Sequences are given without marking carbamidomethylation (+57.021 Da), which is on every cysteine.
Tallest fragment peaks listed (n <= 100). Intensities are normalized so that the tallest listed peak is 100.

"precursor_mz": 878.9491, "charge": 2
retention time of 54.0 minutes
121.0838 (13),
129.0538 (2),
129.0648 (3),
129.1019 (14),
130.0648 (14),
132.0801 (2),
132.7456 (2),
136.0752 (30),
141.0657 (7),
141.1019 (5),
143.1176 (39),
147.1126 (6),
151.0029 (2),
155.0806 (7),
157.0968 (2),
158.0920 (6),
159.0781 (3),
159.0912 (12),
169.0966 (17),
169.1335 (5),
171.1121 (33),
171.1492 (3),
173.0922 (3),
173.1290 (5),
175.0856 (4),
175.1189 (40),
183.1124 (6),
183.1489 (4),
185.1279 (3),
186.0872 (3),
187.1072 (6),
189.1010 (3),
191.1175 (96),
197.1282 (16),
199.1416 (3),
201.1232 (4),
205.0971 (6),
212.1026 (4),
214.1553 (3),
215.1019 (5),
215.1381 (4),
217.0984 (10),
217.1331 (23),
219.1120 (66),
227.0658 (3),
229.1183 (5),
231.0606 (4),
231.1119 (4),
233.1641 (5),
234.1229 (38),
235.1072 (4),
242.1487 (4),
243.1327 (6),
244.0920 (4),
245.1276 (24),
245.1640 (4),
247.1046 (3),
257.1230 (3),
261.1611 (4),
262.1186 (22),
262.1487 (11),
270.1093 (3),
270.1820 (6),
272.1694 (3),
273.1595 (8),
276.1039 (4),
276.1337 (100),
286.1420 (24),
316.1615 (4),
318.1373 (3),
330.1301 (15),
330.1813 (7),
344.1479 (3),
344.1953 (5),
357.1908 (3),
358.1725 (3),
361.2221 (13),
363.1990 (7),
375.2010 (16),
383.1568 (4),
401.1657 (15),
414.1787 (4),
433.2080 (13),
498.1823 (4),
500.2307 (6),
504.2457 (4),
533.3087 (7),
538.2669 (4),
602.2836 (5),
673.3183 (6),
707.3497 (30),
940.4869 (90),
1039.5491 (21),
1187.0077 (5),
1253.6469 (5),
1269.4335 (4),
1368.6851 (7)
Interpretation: AFGLDDVVPFYGLTSR
Estimated confidence: 99%
Calculated monoisotopic mass: 1755.8832 Da
Bond coverage: 10 of 15
Neutral mass: 1755.884 Da
Identified fragments: [(175.1189, "y1"), (262.1487, "y2"), (363.1990, "y3"), (533.3087, "y5"), (940.4869, "y8"), (1039.5491, "y9"), (1253.6469, "y11"), (1368.6851, "y12"), (219.1120, "b2"), (276.1337, "b3"), (504.2457, "b5"), (158.0920, "y1-NH3"), (245.1276, "y2-NH3"), (191.1175, "a2"), (143.1176, "internal GL-CO"), (169.1335, "internal VP-CO"), (171.1121, "internal GL"), (171.1492, "internal VV-CO"), (187.1072, "internal DV-CO"), (197.1282, "internal VP"), (199.1416, "internal VV"), (201.1232, "internal LD-CO"), (205.0971, "internal FG"), (215.1019, "internal DV"), (215.1381, "internal LT"), (229.1183, "internal LD"), (231.0606, "internal DD"), (330.1301, "internal DDV"), (344.1953, "internal VPF"), (401.1657, "internal GLDD"), (433.2080, "internal FGLD"), (136.0752, "Y immonium")]

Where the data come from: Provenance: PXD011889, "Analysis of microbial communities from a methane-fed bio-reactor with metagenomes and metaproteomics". Urea lysis with sonication, reduction/alkylation, two-step trypsin digestion, high-pH reverse-phase fractionation pooled into four fractions; nanoLC (EASY-nLC 1000) C18 gradient, NSI, Q Exactive Plus data-dependent MS/MS (top 20). Sample details: organism: bioreactor microbial community (Methylocystis, Pseudoxanthomonas, Meiothermus); treatment: methane with selenate as electron acceptor. Digestion was done with trypsin. Fragment spectra were generated by HCD and measured on Q Exactive Plus.